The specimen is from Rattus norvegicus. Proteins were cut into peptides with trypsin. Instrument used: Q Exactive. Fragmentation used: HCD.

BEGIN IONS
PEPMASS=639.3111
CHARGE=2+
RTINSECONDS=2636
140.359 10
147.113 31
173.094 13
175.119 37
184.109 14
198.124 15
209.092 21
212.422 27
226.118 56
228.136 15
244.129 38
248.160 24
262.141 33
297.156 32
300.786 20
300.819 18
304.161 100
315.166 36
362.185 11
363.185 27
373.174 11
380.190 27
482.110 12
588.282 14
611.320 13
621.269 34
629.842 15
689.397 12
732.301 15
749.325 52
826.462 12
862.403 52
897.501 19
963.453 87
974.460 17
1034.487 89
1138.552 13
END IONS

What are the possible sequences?
DKATLQAMDER [very strong]

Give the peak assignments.
ion	m/z
int(AT)	173.094
y1	175.119
b2-H2O	226.118
b2	244.129
b3-H2O	297.156
y2	304.161
b3	315.166
y5	621.269
y6-NH3	732.301
y6	749.325
y7	862.403
y8	963.453
b9	974.460
y9	1034.487

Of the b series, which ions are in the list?
b2, b3 and b9.

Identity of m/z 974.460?
It is b9 at m/z 974.460: the first 9 residues (DKATLQAMD), charge 1+.

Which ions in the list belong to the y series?
y1, y2, y5, y6, y7, y8 and y9.

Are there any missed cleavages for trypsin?
Number missed: 1, directly after K2.